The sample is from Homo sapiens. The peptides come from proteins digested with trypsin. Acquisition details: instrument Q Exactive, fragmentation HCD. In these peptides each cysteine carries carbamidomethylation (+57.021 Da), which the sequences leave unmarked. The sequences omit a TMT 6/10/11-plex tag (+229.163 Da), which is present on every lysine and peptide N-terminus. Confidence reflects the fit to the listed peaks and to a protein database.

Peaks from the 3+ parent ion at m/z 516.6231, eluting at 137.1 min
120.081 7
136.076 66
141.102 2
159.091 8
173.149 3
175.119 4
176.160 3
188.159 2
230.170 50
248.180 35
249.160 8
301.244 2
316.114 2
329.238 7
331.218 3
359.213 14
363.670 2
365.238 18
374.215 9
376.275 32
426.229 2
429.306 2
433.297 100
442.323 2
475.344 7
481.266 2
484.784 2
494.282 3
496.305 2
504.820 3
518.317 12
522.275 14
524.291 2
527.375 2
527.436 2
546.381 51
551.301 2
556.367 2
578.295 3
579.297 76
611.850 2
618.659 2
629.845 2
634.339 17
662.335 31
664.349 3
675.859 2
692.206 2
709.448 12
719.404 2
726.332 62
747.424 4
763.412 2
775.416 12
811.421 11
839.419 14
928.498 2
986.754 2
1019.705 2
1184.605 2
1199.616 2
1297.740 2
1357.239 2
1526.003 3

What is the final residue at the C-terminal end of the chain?
It is lysine (K).

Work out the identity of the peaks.
y1 +K 376.275 | y2 +G 433.297 | y3 +L 546.381 | y4 +Y 709.448 | b1 +E 359.213 | b2 +Y 522.275 | b3 +G 579.297 | b4 +M[Oxidation] 726.332 | b5 +I 839.419 | b4-CH4SO 662.335 | b5-CH4SO 775.416 | a1 331.218 | a2 494.282 | a3 551.301 | a5 811.421 | immonium Y 136.076 | whole tag 230.170

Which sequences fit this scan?
EYGM[Oxidation]IYLGK - confident

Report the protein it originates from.
Staphylococcal nuclease domain-containing protein 1 (SND1, Q7KZF4), residues 108 to 116.

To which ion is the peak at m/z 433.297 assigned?
m/z 433.297: y2, the last 2 residues (GK), charge 1+.